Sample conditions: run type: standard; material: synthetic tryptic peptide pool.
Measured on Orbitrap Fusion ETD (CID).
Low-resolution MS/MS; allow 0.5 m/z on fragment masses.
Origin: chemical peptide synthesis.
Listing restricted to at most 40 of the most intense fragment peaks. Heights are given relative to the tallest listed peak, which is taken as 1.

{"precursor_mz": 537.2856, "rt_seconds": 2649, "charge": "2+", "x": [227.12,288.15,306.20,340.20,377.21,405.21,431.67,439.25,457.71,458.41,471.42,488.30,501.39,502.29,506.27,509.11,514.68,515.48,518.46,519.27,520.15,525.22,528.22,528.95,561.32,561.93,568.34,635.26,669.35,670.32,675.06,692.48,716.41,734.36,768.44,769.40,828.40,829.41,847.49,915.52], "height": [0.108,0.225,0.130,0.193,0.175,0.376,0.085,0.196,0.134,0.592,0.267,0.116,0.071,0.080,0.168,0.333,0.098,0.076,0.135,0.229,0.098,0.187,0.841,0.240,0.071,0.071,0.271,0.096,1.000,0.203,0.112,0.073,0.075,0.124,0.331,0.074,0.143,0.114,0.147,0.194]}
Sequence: ASFVTEVLAH, very likely
Elemental formula: C49H76N12O15; Error: +1.2 ppm; Intensity explained: 68%; Backbone bonds with an ion: 7 of 9; Peptide ends: one end was not made by the enzyme
Ions assigned:
y6	669.35
p-18^2+	528.22
y8^2+	458.41
b4	405.21
y7	768.44
y5	568.34
b3-18	288.15
y6 isotope	670.32
y4	439.25
y8	915.52
y3	340.20
a4	377.21
b5	506.27
b8	847.49
b3	306.20
b7	734.36
b5-18	488.30
y2	227.12
b6	635.26
b7-18	716.41
y7 isotope	769.40